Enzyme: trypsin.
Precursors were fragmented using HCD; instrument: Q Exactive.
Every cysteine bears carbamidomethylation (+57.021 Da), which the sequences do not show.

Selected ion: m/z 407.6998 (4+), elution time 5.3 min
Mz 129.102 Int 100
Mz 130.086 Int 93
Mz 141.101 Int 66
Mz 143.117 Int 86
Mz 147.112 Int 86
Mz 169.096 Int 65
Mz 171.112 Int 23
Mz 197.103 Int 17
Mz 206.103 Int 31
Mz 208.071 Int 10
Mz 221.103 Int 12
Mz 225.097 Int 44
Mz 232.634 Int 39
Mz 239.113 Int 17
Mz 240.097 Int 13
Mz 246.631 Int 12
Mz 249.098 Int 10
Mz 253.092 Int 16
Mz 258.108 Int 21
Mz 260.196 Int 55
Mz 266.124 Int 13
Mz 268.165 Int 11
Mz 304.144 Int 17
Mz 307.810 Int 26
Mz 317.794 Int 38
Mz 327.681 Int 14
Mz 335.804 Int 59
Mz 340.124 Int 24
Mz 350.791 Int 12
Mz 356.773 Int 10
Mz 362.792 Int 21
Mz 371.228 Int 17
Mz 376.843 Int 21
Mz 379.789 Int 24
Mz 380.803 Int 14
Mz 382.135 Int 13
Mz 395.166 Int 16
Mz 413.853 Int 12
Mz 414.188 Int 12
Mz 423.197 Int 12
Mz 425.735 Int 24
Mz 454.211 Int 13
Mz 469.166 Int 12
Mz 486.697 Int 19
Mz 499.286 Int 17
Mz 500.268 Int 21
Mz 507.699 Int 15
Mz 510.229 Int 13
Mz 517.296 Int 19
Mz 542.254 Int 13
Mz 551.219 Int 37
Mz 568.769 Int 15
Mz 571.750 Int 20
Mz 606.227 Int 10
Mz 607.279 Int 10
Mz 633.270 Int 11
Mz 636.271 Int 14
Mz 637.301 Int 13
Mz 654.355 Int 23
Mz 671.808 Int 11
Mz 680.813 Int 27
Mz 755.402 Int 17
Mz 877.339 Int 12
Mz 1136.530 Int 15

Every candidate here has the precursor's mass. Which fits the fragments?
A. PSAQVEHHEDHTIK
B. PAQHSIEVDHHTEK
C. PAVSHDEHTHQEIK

Answer: C (PAVSHDEHTHQEIK).

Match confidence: almost certain
Annotated peaks: 129.102 (y1-H2O), 130.086 (y1-NH3), 147.112 (y1), 143.117 (internal AV-CO), 141.101 (a2), 169.096 (b2), 260.196 (y2), 225.097 (internal SH), 680.813 (y11++), 340.124 (internal SHD), 654.355 (y5), 171.112 (internal AV), 258.108 (internal QE), 500.268 (y4-NH3), 517.296 (y4), 239.113 (internal HT), 304.144 (b6++), 371.228 (y3-H2O), 197.103 (internal SH-CO), 499.286 (y4-H2O), 755.402 (y6), 253.092 (internal HD), 395.166 (internal HQE), 1136.530 (y9), 568.769 (y9++), 327.681 (y5++), 637.301 (y10++), 266.124 (internal HQ), 454.211 (y11+++), 382.135 (internal HDE), 240.097 (internal QE-H2O), 246.631 (b5++), 221.103 (internal HT-H2O), 469.166 (internal SHDE), 414.188 (b11+++ isotope), 413.853 (b11+++), 268.165 (b3), 671.808 (y11-H2O++), 607.279 (b6)